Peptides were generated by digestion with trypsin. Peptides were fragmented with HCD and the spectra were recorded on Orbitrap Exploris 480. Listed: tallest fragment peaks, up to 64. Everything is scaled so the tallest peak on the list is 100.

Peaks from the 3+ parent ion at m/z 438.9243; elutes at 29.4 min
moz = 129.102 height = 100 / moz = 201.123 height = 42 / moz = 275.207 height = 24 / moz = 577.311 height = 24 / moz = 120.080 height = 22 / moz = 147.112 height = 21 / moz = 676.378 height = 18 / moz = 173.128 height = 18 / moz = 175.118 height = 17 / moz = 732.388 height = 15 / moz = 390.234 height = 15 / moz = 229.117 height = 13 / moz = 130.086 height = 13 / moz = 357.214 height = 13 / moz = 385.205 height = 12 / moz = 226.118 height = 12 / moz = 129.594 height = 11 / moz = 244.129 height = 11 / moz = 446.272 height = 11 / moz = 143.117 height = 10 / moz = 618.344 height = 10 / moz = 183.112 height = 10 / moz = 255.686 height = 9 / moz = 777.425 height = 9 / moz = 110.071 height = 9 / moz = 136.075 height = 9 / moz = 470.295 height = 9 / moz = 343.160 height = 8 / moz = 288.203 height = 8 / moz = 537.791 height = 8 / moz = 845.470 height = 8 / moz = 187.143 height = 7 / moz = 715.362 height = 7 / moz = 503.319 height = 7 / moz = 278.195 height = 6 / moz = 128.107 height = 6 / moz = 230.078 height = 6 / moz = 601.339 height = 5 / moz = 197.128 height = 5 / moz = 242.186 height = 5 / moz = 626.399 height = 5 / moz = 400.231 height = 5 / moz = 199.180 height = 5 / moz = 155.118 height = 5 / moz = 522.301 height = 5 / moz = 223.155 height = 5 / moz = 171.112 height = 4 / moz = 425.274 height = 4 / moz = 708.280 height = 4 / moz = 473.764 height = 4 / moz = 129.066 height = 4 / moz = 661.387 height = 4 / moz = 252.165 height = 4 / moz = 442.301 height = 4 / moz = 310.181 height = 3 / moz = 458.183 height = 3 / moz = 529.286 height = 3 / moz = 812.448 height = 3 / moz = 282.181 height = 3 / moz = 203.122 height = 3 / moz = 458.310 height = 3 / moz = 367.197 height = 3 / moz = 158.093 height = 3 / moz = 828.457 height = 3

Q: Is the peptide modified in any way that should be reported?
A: None.

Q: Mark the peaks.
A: 129.102: y1-18, 275.207: y2, 147.112: y1, 732.388: y6, 390.234: y3, 130.086: y1-17, 357.214: b3, 129.594: y2-17^2, 618.344: y5, 470.295: b4, 343.160: int(LND), 845.470: y7, 715.362: y6-17, 503.319: y4, 601.339: y10^2, 242.186: b2, 252.165: y4^2, 442.301: a4, 812.448: b7

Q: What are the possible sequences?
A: LKDLLNDIDKK (confident, 99%)

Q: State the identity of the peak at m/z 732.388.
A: The identity of the m/z 732.388 peak is y6: the last 6 residues (NDIDKK), charge 1+.